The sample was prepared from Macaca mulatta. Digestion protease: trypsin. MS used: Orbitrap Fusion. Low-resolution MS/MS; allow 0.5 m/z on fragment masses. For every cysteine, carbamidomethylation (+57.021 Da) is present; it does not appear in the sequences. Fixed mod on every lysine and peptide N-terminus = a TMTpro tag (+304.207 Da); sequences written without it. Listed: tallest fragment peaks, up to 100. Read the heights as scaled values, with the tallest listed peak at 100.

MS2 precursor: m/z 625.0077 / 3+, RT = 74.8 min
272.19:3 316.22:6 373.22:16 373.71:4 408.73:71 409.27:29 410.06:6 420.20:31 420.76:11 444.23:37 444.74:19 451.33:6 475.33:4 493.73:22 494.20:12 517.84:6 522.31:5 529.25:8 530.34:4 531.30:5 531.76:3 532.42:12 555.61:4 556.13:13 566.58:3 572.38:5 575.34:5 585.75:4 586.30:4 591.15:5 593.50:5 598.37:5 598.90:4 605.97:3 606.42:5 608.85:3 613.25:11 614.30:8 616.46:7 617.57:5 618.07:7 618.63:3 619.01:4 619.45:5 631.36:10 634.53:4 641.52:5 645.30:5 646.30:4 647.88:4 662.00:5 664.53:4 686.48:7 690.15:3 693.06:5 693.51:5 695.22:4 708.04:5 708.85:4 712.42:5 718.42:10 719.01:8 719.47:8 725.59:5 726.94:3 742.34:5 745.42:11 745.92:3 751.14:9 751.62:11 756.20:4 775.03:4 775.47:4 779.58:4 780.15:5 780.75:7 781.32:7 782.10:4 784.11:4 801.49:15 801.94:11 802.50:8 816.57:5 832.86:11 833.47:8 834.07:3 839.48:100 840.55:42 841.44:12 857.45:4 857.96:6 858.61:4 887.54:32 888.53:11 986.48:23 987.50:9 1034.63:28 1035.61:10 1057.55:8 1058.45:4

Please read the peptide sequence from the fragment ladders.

Precursor neutral mass is 1872.001 Da (m/z 625.0077, charge state 3+).

y series, read from the C-terminus, starting from water plus a proton (19.018):
y2 272.19: +253.17 = possibly P + R
y3 409.27: +137.08 = H
y5 613.25: +203.98 = possibly F + G, or G + M(+15.99)
y6 742.34: +129.09 = E
y7 839.48: +97.14 = P
y8 986.48: +147.00 = F
y9 1057.55: +71.07 = A
Going from the last y ion to the whole peptide (MH+): 815.46 = a stretch that the mass alone does not identify

Reading the b ions from the N-terminus, with a proton (1.007) as the start:
b2 475.33: +474.32 = possibly A + V, or G + L/I, after taking off the terminal +304.21
b3 532.42: +57.09 = G
b4 631.36: +98.94 = V
b5 745.42: +114.06 = N
b6 816.57: +71.15 = A
b7 887.54: +70.97 = A
b8 1034.63: +147.09 = F

The steps fix (474.32 Da)GVNAAFPE(203.98 Da)H(253.17 Da), where a mass stands for residues that they leave open.

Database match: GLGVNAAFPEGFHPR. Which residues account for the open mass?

- [+304.2071]-GL: calculated 474.313, observed 474.32
- GF: calculated 204.090, observed 203.98
- PR: calculated 253.154, observed 253.17
Whole peptide: calculated 1871.997 Da, measured 1872.001.

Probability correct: 99%
Peak identities:
* 272.19 = y2
* 373.22 = b5++
* 408.73 = b6++
* 409.27 = y3
* 420.20 = y7++
* 444.23 = b7++
* 475.33 = b2
* 493.73 = y8++
* 529.25 = y9++
* 532.42 = b3
* 613.25 = y5
* 631.36 = b4
* 742.34 = y6
* 745.42 = b5
* 801.49 = b13++
* 816.57 = b6
* 839.48 = y7
* 840.55 = y7 iso1
* 887.54 = b7
* 888.53 = b7 iso1
* 986.48 = y8
* 987.50 = y8 iso1
* 1034.63 = b8
* 1035.61 = b8 iso1
* 1057.55 = y9
* 1058.45 = y9 iso1